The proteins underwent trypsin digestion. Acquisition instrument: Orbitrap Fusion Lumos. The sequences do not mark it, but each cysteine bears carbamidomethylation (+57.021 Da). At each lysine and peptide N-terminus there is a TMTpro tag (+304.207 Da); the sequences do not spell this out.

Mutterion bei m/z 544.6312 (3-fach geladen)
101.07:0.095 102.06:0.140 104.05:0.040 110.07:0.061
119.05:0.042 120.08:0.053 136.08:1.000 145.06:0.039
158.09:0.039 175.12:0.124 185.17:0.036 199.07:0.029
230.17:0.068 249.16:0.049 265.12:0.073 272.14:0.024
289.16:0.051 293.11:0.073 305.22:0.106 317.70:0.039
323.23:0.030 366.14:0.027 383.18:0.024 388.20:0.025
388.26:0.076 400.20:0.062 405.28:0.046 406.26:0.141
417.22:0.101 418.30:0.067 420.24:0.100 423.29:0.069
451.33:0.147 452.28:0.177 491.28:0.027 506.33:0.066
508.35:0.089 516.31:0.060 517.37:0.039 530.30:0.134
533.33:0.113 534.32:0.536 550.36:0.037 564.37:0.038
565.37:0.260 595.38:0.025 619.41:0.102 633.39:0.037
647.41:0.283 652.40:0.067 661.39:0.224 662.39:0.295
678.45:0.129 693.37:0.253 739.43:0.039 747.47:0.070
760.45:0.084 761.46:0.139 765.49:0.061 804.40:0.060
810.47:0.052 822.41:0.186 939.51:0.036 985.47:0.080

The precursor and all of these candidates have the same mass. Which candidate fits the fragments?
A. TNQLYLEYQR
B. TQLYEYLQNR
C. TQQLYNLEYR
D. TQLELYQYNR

Which one? B, TQLYEYLQNR. The number of matched b and y ions is 3 for A, 12 for B, 4 for C and 6 for D.

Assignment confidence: near certain
Fragment ions: 101.07 immonium Q; 102.06 immonium E; 136.08 immonium Y; 158.09 y1-17; 175.12 y1; 265.12 internal YE-28; 272.14 y2-17; 289.16 y2; 293.11 internal YE; 305.22 intact tag; 400.20 y3-17; 406.26 b1; 417.22 y3; 506.33 a2; 516.31 b2-18; 530.30 y4; 534.32 b2; 619.41 a3; 647.41 b3; 693.37 y5; 804.40 y6-18; 810.47 b4; 822.41 y6; 939.51 b5; 985.47 y7
Probable second peptide in the scan: FLLSESGSGK (3+), giving 508.35 y2; 565.37 b2; 652.40 y4; 678.45 b3; 739.43 y5; 765.49 b4